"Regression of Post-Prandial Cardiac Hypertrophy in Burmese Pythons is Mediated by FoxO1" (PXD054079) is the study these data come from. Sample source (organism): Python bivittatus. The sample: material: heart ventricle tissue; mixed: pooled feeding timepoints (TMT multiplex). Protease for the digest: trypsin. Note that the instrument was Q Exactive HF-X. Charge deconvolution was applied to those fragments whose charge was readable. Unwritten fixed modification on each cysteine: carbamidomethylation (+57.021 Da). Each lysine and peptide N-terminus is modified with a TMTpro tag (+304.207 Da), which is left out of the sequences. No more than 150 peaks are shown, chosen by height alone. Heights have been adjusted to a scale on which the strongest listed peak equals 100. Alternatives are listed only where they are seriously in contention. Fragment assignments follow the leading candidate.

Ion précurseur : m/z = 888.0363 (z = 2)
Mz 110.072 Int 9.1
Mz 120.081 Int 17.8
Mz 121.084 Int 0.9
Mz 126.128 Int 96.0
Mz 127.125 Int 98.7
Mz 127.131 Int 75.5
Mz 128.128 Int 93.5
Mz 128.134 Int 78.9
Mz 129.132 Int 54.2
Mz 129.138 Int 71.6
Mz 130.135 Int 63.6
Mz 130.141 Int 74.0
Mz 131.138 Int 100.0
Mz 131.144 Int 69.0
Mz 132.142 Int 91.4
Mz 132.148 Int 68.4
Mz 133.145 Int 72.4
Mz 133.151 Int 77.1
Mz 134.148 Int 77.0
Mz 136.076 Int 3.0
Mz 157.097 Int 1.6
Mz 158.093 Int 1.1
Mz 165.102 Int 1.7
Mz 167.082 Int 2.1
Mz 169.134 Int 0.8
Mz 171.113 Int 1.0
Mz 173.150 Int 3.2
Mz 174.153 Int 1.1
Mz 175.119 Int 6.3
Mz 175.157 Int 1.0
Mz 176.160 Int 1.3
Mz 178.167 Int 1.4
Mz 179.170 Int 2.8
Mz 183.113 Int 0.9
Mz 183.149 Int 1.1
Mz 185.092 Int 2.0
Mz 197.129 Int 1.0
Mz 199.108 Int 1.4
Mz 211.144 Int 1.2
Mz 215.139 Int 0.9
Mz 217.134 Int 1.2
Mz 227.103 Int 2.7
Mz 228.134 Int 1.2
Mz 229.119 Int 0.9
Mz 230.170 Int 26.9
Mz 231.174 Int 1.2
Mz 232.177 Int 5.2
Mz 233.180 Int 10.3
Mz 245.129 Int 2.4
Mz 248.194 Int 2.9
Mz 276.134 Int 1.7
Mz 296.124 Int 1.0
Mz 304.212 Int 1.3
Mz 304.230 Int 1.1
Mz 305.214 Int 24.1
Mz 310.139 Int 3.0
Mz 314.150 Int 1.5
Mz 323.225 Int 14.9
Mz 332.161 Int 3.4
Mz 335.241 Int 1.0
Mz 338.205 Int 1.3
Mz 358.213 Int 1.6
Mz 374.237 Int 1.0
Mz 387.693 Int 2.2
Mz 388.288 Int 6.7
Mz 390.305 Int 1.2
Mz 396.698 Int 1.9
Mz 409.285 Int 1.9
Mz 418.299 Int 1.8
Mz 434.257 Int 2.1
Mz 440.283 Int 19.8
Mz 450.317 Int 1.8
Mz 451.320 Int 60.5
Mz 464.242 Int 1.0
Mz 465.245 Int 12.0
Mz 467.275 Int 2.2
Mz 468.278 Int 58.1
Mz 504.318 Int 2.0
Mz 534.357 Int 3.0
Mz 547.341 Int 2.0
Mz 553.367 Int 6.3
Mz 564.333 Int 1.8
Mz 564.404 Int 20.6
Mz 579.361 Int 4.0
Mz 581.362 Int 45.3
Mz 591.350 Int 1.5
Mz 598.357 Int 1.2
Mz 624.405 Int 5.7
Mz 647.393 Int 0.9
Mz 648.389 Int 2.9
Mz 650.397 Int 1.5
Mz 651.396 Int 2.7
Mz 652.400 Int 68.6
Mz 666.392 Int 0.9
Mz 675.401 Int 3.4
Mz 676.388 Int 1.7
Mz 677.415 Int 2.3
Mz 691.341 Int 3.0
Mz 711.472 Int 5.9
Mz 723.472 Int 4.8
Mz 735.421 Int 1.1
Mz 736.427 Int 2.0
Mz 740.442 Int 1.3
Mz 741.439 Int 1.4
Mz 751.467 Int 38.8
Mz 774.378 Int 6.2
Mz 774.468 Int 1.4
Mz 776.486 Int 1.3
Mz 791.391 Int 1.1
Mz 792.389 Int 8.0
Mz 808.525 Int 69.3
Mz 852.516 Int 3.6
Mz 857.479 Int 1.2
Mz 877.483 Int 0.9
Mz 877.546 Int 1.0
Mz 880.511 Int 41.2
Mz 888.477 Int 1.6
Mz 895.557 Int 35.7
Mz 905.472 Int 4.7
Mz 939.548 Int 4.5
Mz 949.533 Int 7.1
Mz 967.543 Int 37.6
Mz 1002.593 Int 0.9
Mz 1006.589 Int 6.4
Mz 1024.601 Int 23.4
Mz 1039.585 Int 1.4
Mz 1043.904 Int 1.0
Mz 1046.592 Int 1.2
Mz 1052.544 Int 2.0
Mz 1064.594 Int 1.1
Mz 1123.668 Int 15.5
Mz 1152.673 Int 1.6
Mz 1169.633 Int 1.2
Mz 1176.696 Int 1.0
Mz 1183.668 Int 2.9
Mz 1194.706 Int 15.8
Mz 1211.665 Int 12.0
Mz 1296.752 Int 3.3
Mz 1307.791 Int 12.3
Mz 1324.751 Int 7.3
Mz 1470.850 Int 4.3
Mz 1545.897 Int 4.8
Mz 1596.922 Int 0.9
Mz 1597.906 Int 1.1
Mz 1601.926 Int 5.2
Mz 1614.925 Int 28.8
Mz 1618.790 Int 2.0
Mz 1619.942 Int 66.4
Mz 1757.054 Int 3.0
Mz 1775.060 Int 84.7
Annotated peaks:
451.320,y1+ +K
564.404,y2+ +L
711.472,y3+ +F
808.525,y4+ +P
895.557,y5+ +S
1024.601,y6+ +E
1123.668,y7+ +V
1194.706,y8+ +A
1307.791,y9+ +L
468.278,b1+ +Y
581.362,b2+ +L
652.400,b3+ +A
751.467,b4+ +V
880.511,b5+ +E
967.543,b6+ +S
1064.594,b7+ +P
1211.665,b8+ +F
1324.751,b9+ +L
877.546,y5-H2O+
1006.589,y6-H2O+
1176.696,y8-H2O+
949.533,b6-H2O+
1046.592,b7-H2O+
440.283,a1+
553.367,a2+
624.405,a3+
723.472,a4+
852.516,a5+
939.548,a6+
1183.668,a8+
1296.752,a9+
1775.060,prec+
157.097,int SP-CO
167.082,int SP-H2O
171.113,int AV
185.092,int SP
217.134,int PF-CO
229.119,int VE
245.129,int PF
314.150,int SPF-H2O
332.161,int SPF
358.213,int PFL
120.081,imm(F)
136.076,imm(Y)
305.214,tag ion
126.128,tag reporter
127.125,tag reporter
127.131,tag reporter
128.128,tag reporter
128.134,tag reporter
129.132,tag reporter
129.138,tag reporter
130.135,tag reporter
130.141,tag reporter
131.138,tag reporter
131.144,tag reporter
132.142,tag reporter
132.148,tag reporter
133.145,tag reporter
133.151,tag reporter
134.148,tag reporter
121.084,imm(F) 13C
Peptide candidates:
1) YLAVESPFLK (confident, 99%)
Calculated monoisotopic mass: 1774.0526 Da
Mass error: +3.1 ppm
Share of listed intensity explained: 86%
Protein match: carnitine O-palmitoyltransferase (CPT1A, A0A9F2NW65)
Location: 666-675
Neutral mass: 1774.058 Da